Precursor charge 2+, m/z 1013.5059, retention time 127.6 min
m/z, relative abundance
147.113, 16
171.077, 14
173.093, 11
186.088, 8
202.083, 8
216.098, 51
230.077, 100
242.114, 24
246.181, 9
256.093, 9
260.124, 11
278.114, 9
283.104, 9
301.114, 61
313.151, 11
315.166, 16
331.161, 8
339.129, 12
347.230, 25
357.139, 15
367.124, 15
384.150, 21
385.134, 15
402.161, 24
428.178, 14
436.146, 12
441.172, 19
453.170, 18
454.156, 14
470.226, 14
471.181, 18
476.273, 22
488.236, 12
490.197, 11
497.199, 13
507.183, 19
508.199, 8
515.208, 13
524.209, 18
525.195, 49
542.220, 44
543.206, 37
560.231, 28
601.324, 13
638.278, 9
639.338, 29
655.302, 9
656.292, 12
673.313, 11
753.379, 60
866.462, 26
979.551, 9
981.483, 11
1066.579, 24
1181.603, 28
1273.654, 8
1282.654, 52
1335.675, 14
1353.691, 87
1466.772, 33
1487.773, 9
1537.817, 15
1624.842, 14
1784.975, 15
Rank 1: DNATSAIATDSLINYETVK
Est. probability: 99%
Elemental formula: C86H140N22O34
Monoisotopic mass: 2024.9902 Da
Cleavages seen: 17 of 18
Fragment annotation: 147.11: y1 | 246.18: y2 | 347.23: y3 | 476.27: y4 | 639.34: y5 | 753.38: y6 | 866.46: y7 | 979.55: y8 | 1066.58: y9 | 1181.60: y10 | 1282.65: y11 | 1353.69: y12 | 1466.77: y13 | 1537.82: y14 | 1624.84: y15 | 230.08: b2 | 301.11: b3 | 402.16: b4 | 560.23: b6 | 673.31: b7 | 1335.68: y12-H2O | 283.10: b3-H2O | 384.15: b4-H2O | 385.13: b4-NH3 | 471.18: b5-H2O | 542.22: b6-H2O | 543.21: b6-NH3 | 655.30: b7-H2O | 656.29: b7-NH3 | 202.08: a2 | 173.09: internal-AT | 186.09: internal-NA | 242.11: internal-ATS-H2O | 260.12: internal-ATS | 278.11: internal-NY | 331.16: internal-ATSA

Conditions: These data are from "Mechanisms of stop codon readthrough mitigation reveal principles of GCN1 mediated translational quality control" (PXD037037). Organisms in this study: Caenorhabditis elegans and Homo sapiens. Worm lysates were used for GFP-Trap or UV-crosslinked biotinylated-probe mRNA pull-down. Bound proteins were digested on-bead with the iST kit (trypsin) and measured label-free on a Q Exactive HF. Enzyme: trypsin. Instrument: Q Exactive HF, HCD.